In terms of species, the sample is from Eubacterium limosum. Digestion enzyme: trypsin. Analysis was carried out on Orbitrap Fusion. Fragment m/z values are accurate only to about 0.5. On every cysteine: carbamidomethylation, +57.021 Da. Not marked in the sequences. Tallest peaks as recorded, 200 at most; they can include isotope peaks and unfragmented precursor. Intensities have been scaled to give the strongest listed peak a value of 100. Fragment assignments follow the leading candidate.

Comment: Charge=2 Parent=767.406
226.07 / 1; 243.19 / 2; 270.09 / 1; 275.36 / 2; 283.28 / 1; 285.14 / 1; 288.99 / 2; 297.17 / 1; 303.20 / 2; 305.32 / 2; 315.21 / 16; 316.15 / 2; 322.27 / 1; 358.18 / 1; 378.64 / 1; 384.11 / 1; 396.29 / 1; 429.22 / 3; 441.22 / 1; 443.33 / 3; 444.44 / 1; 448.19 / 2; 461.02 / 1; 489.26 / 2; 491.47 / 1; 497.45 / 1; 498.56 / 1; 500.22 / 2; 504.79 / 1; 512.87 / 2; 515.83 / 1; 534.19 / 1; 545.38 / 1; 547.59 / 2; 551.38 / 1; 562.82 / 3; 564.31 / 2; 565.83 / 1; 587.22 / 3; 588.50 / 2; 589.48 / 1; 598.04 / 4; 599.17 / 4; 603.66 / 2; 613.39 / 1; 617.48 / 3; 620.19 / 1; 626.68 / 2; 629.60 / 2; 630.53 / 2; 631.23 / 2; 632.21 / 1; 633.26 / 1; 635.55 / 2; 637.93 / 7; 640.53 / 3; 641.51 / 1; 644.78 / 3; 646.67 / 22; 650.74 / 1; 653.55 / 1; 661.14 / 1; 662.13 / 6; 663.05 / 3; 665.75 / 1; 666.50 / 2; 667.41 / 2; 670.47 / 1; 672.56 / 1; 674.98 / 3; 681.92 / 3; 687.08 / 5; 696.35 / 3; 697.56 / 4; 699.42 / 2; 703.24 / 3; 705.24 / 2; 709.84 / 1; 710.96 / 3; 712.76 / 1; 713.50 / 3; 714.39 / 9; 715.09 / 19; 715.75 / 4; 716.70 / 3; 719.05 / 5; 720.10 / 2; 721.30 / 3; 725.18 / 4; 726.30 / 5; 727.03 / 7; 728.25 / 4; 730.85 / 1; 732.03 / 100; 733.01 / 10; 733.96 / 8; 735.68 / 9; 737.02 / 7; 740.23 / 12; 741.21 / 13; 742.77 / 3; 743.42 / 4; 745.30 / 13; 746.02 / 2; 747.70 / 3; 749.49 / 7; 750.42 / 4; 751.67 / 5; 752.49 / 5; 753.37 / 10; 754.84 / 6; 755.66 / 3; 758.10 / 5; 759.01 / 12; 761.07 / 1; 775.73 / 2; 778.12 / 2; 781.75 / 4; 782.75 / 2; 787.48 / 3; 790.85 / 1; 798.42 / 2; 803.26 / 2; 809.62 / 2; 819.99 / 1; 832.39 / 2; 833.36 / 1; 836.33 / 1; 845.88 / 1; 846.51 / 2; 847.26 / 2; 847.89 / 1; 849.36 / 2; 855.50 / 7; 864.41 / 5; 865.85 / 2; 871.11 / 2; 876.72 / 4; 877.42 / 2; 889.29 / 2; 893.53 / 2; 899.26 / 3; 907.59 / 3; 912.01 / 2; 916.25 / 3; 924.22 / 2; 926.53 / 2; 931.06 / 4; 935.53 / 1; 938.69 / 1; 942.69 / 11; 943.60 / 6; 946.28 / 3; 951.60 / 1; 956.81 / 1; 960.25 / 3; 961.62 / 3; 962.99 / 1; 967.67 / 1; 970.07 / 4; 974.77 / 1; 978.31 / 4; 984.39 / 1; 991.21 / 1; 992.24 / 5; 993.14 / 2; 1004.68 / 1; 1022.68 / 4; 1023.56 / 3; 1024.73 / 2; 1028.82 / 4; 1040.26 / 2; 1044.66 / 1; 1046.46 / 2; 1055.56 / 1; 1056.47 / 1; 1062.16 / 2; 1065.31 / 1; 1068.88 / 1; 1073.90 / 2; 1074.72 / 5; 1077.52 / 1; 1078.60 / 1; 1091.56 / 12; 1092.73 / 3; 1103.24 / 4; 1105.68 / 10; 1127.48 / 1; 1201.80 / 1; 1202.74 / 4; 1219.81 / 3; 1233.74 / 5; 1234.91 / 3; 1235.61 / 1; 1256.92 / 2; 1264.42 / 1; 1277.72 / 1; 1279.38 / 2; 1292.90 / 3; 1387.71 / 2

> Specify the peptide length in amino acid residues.
13 amino acid residues.

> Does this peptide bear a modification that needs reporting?
No modification to report.

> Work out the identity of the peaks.
mz,ion
315.21,y(3)
443.33,y(4)
855.50,y(8)
942.69,y(9)
1105.68,y(10)
646.67,y(11)(2+)
429.22,b(3)
864.41,b(7)
1091.56,b(9)
1387.71,b(12)
564.31,a(4)
444.44,y(4) iso1
943.60,y(9) iso1
1092.73,b(9) iso1

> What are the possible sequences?
LEWYSGQNIKPAK
Chance of being right: 0.99

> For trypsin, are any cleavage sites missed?
Missed sites: 0.

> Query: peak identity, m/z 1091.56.
m/z: 1091.56 | Ion: b(9) | Description: the first 9 residues (LEWYSGQNI), charge 1+

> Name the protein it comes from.
Glycosyltransferase 2-like domain-containing protein (B2M23_18675, A0AAC9QXB5), residues 58 to 70.

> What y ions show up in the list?
y3, y4, y8, y9, y10 and y11.